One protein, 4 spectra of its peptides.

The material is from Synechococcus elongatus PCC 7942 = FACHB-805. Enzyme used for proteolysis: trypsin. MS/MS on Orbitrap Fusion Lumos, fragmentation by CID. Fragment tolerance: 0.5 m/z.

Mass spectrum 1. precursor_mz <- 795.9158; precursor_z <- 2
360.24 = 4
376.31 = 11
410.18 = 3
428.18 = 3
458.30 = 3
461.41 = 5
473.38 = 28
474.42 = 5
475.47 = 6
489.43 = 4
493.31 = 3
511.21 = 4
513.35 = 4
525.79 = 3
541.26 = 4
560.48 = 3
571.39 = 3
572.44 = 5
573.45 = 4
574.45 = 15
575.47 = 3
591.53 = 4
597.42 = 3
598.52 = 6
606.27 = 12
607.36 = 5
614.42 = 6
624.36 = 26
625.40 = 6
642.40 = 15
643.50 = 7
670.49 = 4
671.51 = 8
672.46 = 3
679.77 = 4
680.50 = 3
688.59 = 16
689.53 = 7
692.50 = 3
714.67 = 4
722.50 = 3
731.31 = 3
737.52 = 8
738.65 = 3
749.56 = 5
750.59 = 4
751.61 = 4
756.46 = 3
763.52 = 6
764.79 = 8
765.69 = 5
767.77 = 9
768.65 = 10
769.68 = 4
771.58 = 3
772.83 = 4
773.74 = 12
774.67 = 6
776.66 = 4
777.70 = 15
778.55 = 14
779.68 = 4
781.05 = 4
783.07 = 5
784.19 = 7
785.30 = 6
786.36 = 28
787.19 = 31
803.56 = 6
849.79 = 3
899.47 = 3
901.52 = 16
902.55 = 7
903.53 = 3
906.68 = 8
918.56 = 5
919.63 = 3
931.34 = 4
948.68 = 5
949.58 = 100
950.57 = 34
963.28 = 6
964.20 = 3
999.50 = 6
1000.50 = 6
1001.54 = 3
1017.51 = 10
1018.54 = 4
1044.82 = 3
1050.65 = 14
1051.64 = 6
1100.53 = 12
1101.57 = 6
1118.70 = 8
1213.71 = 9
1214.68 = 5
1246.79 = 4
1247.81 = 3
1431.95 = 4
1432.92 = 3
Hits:
* LTYYTPDYTPK(+229.16), very high
Peak identities:
360.24 b_3-18
376.31 y_1
473.38 y_2
474.42 y_2 13C
513.35 a_4
541.26 b_4
574.45 y_3
575.47 y_3 13C
614.42 a_5
624.36 b_5-18
625.40 b_5-18 13C
642.40 b_5
643.50 b_5 13C
737.52 y_4
738.65 y_4 13C
787.19 p-18^2+
949.58 y_6
950.57 y_6 13C
999.50 b_8-18
1017.51 b_8
1018.54 b_8 13C
1050.65 y_7
1051.64 y_7 13C
1100.53 b_9-18
1101.57 b_9-18 13C
1118.70 b_9
1213.71 y_8
1214.68 y_8 13C

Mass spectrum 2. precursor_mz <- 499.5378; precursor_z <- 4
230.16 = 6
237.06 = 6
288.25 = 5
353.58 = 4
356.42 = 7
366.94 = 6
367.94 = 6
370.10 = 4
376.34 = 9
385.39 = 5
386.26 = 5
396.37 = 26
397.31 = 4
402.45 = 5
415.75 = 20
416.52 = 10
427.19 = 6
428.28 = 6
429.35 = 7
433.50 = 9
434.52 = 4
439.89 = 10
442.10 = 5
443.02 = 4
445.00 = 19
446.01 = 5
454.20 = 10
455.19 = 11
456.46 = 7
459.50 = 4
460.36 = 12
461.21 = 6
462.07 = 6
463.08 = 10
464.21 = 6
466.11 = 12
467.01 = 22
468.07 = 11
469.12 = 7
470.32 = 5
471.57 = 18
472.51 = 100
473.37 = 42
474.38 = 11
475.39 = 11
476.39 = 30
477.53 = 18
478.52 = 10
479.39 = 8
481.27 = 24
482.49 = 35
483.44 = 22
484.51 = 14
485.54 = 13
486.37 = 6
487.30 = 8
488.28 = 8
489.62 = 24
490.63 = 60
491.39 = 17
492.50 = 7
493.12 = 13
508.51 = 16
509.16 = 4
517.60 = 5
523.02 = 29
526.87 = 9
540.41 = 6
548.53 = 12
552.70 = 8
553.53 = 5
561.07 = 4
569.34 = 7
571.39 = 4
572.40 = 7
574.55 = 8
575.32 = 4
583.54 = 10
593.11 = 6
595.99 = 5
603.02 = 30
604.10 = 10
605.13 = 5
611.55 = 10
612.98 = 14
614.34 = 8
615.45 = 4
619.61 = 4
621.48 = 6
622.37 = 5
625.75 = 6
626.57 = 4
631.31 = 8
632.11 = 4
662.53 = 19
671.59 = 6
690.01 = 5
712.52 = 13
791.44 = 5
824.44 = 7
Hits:
* YGRPM(+15.99)LGC(+57.02)TIK(+229.16)PK(+229.16), high
* YGRP(+15.99)MLGC(+57.02)TIK(+229.16)PK(+229.16), very low
Localization is not certain.
Peak identities (top candidate):
376.34 y_1
396.37 b_7^2+
472.51 y_4^2+
476.39 b_8^2+
523.02 y_5^2+
526.87 b_9^2+
583.54 b_10^2+
603.02 y_6^2+
791.44 b_7

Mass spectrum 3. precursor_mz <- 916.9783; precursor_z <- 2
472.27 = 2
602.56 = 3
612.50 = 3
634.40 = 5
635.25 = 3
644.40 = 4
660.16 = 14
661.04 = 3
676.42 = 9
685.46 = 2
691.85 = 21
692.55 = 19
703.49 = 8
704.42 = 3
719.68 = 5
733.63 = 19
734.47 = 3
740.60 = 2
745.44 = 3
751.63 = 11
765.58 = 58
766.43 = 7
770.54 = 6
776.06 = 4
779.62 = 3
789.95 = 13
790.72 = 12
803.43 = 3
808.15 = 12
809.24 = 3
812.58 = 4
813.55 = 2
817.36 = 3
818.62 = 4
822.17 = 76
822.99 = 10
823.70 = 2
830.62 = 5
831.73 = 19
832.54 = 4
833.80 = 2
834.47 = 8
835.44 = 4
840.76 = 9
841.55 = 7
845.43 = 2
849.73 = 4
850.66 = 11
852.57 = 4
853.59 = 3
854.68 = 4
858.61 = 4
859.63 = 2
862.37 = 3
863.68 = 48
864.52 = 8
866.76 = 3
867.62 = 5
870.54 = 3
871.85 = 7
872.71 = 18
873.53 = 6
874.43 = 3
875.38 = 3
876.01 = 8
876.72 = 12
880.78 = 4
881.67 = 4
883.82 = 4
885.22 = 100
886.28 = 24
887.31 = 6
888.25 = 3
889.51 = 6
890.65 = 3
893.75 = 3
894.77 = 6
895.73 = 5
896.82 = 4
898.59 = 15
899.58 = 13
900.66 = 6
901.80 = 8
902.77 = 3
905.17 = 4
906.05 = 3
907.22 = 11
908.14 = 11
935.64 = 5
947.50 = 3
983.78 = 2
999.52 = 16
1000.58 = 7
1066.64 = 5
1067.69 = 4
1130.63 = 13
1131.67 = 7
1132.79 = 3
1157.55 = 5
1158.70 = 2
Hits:
* (+229.16)-ELGM(+15.99)PIIMHDFLTA, very high
Peak identities:
472.27 b_2
676.42 b_4
691.85 b_10^2+
745.44 a_5
765.58 b_11^2+
822.17 b_12^2+
834.47 y_7
835.44 y_7 13C
863.68 b_13-18^2+
872.71 b_13^2+
947.50 y_8
999.52 b_7
1000.58 b_7 13C
1130.63 b_8
1131.67 b_8 13C
1157.55 y_10
1158.70 y_10 13C

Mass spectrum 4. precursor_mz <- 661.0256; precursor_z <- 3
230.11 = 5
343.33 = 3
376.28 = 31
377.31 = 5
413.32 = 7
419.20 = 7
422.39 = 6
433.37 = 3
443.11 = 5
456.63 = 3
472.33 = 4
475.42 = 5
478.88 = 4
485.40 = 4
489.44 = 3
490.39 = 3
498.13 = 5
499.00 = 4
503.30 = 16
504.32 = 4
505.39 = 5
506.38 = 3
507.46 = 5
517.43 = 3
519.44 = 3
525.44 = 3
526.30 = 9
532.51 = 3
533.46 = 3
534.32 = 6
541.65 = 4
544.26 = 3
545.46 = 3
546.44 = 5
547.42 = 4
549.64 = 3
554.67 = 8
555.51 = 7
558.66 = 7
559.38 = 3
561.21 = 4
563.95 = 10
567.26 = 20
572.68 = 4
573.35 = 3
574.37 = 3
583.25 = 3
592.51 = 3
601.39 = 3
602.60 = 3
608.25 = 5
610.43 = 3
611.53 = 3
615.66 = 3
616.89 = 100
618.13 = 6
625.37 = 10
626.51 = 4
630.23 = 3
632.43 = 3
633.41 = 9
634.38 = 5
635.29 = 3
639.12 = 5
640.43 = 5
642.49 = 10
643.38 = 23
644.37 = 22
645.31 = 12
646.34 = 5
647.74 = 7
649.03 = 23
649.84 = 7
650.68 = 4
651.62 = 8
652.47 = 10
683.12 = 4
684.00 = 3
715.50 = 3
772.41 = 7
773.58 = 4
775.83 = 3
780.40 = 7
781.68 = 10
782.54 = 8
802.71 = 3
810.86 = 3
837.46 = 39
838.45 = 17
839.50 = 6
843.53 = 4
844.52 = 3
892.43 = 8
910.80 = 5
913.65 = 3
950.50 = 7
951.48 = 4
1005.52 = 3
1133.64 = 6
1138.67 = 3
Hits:
* LEGDK(+229.16)ASTLGFVDLMR, very high
Peak identities:
526.30 y_9^2+
534.32 y_4
563.95 b_9-18^2+
633.41 y_5
634.38 y_5 13C
772.41 b_5
773.58 b_5 13C
780.40 y_6
837.46 y_7
843.53 b_6
950.50 y_8
951.48 y_8 13C
1138.67 y_10

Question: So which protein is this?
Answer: Ribulose bisphosphate carboxylase large chain (cbbL, Q31NB3).

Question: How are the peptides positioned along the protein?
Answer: LTYYTPDYTPK (19-29), YGRPMLGCTIKPK (162-174), ELGMPIIMHDFLTA (256-269), LEGDKASTLGFVDLMR (332-347).

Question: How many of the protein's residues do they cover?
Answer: covered=54; length=472 residues; coverage=11%